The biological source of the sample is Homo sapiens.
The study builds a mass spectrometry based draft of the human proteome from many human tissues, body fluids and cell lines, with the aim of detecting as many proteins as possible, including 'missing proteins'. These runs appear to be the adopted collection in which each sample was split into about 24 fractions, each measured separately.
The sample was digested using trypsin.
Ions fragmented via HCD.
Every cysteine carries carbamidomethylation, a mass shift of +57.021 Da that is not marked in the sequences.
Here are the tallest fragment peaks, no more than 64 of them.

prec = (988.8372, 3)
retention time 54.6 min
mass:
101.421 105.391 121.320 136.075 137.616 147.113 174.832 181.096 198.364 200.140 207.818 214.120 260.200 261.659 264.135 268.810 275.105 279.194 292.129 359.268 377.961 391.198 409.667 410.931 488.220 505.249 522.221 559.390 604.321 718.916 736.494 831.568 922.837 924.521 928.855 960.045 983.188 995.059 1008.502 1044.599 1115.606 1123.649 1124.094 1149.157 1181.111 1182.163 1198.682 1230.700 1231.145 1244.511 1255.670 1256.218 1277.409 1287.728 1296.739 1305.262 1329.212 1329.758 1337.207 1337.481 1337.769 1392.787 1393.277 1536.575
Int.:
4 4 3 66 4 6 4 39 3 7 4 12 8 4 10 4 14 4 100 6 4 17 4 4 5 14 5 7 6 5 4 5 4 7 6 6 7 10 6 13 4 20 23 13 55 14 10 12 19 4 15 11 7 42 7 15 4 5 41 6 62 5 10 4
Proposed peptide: YQVNVDGTVAAYRYPYLM(+15.99)LGDSLVLK
Reliability: 90%
Molecular formula: C136H210N32O40S
Backbone bonds with an ion: 8 of 25
Protein: Protein O-glucosyltransferase 3 (POGLUT3, Q7Z4H8)
Protein's organism: Homo sapiens
Stretches of unproven order: Y1-Q2, D6-D21, S22-L23
Peak identities:
292.129,b2
136.075,imm. Y
1181.111,y21^2+
1337.207,y24^2+
391.198,b3
275.105,b2-17
505.249,b4
214.120,int. VN
264.135,a2
260.200,y2
559.390,y5
983.188,prec-17^3+
359.268,y3
604.321,b5
147.113,y1
488.220,b4-17